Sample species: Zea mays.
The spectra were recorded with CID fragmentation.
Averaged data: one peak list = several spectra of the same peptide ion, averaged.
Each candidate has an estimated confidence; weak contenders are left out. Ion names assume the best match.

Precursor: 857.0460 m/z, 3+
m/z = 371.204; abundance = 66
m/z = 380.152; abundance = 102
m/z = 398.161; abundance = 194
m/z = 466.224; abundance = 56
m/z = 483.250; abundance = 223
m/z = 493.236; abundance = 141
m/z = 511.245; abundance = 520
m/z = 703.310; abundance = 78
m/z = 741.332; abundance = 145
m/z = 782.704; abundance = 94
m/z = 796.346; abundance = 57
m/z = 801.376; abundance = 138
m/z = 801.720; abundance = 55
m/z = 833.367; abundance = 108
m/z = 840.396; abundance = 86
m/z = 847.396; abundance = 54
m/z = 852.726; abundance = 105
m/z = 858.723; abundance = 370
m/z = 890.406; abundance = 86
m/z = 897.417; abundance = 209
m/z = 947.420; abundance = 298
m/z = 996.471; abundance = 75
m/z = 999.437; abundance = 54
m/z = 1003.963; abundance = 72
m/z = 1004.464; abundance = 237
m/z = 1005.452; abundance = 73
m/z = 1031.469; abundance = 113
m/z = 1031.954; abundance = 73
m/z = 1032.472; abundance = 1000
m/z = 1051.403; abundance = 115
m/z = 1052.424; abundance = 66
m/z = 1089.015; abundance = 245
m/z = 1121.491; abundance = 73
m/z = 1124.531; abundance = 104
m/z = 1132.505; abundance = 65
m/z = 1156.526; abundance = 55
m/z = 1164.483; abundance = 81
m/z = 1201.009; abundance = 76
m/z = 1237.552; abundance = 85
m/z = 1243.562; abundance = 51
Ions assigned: {"371.204": "y3+", "947.420": "y7+", "1132.505": "y9+", "703.310": "y11++", "1201.009": "y21++", "1051.403": "b11+", "1164.483": "b12+", "1052.424": "b11+ M+1"}
Best hit: PAC(cam)SGTGSGFEILC(cam)QGFNWESHK
Probability: 90%
Runners-up: none close
Modifications: carbamidomethylation on C3 and carbamidomethylation on C14; Formula: C111H161N31O36S2; Stretches of unproven order: P1-A2, C3-E11, L13-C14, Q15-G16, F17-E20, S21-K23